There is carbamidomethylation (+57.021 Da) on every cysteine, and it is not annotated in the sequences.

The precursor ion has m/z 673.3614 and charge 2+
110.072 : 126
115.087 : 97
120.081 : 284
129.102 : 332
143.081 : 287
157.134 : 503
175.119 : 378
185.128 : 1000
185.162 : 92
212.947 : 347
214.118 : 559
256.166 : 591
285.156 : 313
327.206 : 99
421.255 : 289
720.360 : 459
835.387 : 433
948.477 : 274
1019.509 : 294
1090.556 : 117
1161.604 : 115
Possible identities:
1. IAAAAIDSPDVFR (confidence 0.99)
Chemical formula: C60H96N16O19
Calculated monoisotopic mass: 1344.7038 Da
Precursor mass error: +3.3 ppm
Backbone bonds with an ion: 8 of 12
Observed mass: 1344.708 Da
Peak annotations:
AA-CO internal: 115.087
imm F: 120.081
AA internal: 143.081
a2: 157.134
y1: 175.119
b2: 185.128
AAA internal: 214.118
b3: 256.166
AAAA internal: 285.156
b4: 327.206
y3: 421.255
y6: 720.360
y7: 835.387
y8: 948.477
y9: 1019.509
y10: 1090.556
y11: 1161.604

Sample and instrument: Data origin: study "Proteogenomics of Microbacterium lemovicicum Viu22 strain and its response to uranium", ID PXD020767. The biological source of the sample is Microbacterium sp. LEw-1055. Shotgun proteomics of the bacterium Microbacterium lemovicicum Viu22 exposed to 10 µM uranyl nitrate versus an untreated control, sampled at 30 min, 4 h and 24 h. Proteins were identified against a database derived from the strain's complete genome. Sample details: strain: Viu22. Digestion enzyme: trypsin. Instrument = Q Exactive HF.